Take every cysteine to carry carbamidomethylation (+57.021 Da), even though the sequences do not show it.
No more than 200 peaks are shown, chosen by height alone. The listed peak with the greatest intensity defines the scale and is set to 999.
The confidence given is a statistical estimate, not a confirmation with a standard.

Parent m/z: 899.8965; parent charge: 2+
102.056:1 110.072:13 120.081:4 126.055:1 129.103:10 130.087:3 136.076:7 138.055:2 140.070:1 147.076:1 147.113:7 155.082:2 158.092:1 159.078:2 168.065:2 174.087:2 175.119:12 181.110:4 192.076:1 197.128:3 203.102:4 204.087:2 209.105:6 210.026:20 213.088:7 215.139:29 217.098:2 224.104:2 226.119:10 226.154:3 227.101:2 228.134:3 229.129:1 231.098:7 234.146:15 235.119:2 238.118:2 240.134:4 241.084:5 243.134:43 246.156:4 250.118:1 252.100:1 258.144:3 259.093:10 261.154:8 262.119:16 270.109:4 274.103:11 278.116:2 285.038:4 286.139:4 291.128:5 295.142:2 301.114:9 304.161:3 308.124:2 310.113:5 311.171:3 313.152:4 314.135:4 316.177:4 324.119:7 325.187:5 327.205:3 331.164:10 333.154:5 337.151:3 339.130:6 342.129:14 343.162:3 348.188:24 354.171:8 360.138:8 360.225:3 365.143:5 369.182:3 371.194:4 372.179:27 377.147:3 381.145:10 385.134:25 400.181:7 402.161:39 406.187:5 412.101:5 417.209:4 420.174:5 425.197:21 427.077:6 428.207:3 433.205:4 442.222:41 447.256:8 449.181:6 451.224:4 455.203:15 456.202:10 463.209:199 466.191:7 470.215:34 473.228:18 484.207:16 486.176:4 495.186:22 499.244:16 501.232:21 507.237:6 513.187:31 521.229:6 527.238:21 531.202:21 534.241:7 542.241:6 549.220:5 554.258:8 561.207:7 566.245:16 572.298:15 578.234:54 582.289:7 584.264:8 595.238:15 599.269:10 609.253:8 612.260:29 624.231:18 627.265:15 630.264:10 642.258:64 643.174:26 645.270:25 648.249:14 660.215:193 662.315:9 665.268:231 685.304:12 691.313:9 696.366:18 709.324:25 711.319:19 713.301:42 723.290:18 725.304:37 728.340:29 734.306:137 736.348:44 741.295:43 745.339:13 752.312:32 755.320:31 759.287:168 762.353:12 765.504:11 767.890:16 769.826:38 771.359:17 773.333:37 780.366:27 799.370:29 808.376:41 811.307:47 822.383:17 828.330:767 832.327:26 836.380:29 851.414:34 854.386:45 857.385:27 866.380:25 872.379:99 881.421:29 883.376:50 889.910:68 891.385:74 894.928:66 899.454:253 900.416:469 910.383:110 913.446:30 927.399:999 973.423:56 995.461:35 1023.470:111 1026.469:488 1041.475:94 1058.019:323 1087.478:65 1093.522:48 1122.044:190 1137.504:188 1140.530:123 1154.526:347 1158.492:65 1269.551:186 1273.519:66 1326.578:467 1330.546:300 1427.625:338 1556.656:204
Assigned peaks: 175.119 (y1), 246.156 (y2), 406.187 (y3), 463.209 (y4), 578.234 (y5), 665.268 (y6), 828.330 (y7), 927.399 (y8), 1026.469 (y9), 1154.526 (y10), 1269.551 (y11), 1326.578 (y12), 1427.625 (y13), 1556.656 (y14), 243.134 (b2), 372.179 (b3), 473.228 (b4), 645.270 (b6), 773.333 (b7), 158.092 (y1-17), 229.129 (y2-17), 561.207 (y5-17), 811.307 (y7-17), 455.203 (y8-18^2), 1137.504 (y10-17), 769.826 (y14-18^2), 627.265 (b6-18), 755.320 (b7-18), 854.386 (b8-18), 215.139 (a2), 745.339 (a7), 891.385 (parent-17^2), 159.078 (internal TG), 203.102 (internal ET-28), 213.088 (internal ET-18), 228.134 (internal QV), 231.098 (internal ET), 241.084 (internal EE-18), 259.093 (internal EE), 274.103 (internal TGD), 301.114 (internal GDQ), 327.205 (internal QVV), 342.129 (internal EET-18), 343.162 (internal DQV), 360.138 (internal EET), 400.181 (internal GDQV), 402.161 (internal TGDQ), 102.056 (E immonium), 136.076 (Y immonium)
Best candidate: IEETGDQVVYSDGCAR [fairly high]
Elemental formula: C73H115N21O30S
Precursor mass error: -3.1 ppm
Order not fixed by the main ion series: I1-E2

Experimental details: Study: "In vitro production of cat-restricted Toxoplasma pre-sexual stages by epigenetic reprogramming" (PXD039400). Organisms in this study: Homo sapiens and Toxoplasma gondii RH. Proteolytic enzyme: trypsin. These spectra were measured on Q Exactive HF.